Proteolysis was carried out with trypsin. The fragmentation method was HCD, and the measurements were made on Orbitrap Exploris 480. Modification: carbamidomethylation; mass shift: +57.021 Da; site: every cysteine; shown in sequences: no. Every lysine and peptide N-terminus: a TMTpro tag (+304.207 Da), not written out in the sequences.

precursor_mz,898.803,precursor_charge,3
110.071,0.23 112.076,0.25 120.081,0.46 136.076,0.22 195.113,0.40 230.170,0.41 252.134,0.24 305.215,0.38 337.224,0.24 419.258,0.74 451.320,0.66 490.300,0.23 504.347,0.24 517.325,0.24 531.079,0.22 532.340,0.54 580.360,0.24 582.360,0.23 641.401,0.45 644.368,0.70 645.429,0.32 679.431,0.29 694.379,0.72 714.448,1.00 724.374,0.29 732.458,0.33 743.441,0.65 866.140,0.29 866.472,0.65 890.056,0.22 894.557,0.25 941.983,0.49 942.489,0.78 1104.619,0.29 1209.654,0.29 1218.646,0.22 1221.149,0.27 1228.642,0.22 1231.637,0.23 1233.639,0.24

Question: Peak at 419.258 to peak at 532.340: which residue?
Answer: A residue mass of 113.084, that of leucine or isoleucine (L/I), matches the observed gap of 113.082.

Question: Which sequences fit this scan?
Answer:
#1 NIIS[+79.9663]PPWDFREFEVEK, 0.99

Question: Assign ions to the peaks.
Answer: b4-H3PO4 = 714.448; y12++ M+1 = 942.489; b1 = 419.258; y8++ = 694.379; y1 = 451.320; p-H3PO4+++ M+1 = 866.472; b2 = 532.340; y12++ = 941.983; immonium F = 120.081; PP internal = 195.113; whole tag = 305.215; b3 = 645.429; y3 = 679.431; b8-H3PO4 = 1209.654; p-H3PO4+++ = 866.140; y2 = 580.360; a2 = 504.347

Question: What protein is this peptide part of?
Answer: Cell division cycle protein 16 homolog (CDC16, Q13042), residues 557 to 572.

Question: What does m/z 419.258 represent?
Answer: It is b1 at m/z 419.258: the first residue (N), charge 1+.

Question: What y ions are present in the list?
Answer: y1, y2, y3, y8 and y12.